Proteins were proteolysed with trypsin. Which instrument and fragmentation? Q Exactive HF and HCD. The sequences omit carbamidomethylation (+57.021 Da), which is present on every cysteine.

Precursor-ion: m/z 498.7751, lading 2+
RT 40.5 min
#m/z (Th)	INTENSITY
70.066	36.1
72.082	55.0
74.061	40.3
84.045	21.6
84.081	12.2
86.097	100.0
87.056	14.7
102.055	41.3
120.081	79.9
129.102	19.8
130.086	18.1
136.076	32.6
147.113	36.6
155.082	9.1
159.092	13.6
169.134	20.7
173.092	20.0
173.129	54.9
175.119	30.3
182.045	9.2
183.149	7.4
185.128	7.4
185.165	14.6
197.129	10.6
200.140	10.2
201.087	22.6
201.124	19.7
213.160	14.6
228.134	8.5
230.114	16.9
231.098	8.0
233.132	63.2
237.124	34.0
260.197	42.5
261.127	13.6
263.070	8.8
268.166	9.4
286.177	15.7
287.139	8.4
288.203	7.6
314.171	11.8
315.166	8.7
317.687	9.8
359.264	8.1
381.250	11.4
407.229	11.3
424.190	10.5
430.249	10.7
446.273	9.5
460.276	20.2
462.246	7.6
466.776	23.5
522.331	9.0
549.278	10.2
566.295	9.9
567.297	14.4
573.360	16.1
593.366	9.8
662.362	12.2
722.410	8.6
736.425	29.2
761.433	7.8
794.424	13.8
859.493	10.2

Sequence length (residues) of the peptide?
Number of residues: 8.

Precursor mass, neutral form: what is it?
Multiplying (m/z − 1.00728) by 2 gives a neutral mass of 995.536 Da.

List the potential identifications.
M(+15.99)LYLAEIK
Confidence in the match: 99%

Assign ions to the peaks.
84.045 imm E-H2O, 84.081 imm K-NH3, 86.097 imm L/I, 102.055 imm E, 129.102 y1-H2O, 130.086 y1-NH3, 136.076 imm Y, 147.113 y1, 197.129 b2-CH4SO, 233.132 a2, 260.197 y2, 261.127 b2, 314.171 internal LAE, 424.190 b3, 460.276 y4, 466.776 parent-CH4SO(2+), 573.360 y5, 736.425 y6

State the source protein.
Slr1301 protein (slr1301, P72839), residues 1 to 8.